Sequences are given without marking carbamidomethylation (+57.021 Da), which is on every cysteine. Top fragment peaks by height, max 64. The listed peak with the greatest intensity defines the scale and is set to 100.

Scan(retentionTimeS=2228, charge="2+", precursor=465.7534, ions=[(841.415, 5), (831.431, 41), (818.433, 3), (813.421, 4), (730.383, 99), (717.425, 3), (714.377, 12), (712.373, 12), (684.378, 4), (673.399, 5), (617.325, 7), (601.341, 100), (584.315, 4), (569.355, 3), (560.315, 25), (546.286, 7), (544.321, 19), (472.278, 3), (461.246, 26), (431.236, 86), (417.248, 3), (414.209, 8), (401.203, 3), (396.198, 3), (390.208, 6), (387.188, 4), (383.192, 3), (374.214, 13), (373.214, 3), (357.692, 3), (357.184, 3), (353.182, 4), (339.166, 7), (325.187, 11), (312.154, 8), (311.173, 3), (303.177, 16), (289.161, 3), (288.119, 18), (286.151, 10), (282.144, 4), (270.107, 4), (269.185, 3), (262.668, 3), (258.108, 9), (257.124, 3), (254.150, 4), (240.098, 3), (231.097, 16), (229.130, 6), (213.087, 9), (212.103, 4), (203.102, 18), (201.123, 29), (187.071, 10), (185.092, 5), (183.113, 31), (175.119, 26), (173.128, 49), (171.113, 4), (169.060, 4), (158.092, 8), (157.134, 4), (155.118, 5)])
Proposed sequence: VTEGLGAGAR 0.99
Chemical formula: C38H67N13O14
Calculated monoisotopic mass: 929.4930 Da
Precursor mass error: -0.9 ppm
Matched intensity: 77%
Bonds covered: 8 of 9
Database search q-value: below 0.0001
From protein: Cell division protein FtsZ (ftsZ, Q5LU54)
Protein's organism: Ruegeria pomeroyi
Annotated peaks: 601.341: y7, 730.383: y8, 431.236: y5, 173.128: a2, 831.431: y9, 183.113: b2-H2O, 201.123: b2, 175.119: y1, 544.321: y6, 203.102: int. TE-CO, 288.119: int. TEG, 231.097: int. TE, 303.177: y3, 374.214: y4, 712.373: y8-H2O, 187.071: int. EG, 286.151: y3-NH3, 213.087: int. TE-H2O, 158.092: y1-NH3, 312.154: b3-H2O, 414.209: y5-NH3, 229.130: y2-NH3, 813.421: y9-H2O, 169.060: int. EG-H2O, 584.315: y7-NH3, 270.107: int. TEG-H2O, 171.113: int. GL, 387.188: b4, 357.184: y4-NH3, 401.203: int. TEGL, 257.124: int. GAGA
Likely interfering peptide: RKAVNDPAELER/3 at m/z 466.59, with 417.248: y3, 546.286: y4, 569.355: b5, 617.325: y5, 684.378: b6, 714.377: y6

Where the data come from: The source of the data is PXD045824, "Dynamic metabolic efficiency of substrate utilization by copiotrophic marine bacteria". The study covers Alteromonas macleodii and Ruegeria pomeroyi DSS-3. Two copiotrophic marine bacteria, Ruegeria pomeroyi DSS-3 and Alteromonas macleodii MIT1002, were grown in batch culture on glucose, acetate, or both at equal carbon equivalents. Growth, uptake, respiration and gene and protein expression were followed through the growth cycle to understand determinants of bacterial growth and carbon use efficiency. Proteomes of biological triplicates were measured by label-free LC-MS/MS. Sample details: strain: DSS-3; material: cells; medium: glucose + acetate. Proteins were proteolysed with trypsin. Recorded on Orbitrap Fusion.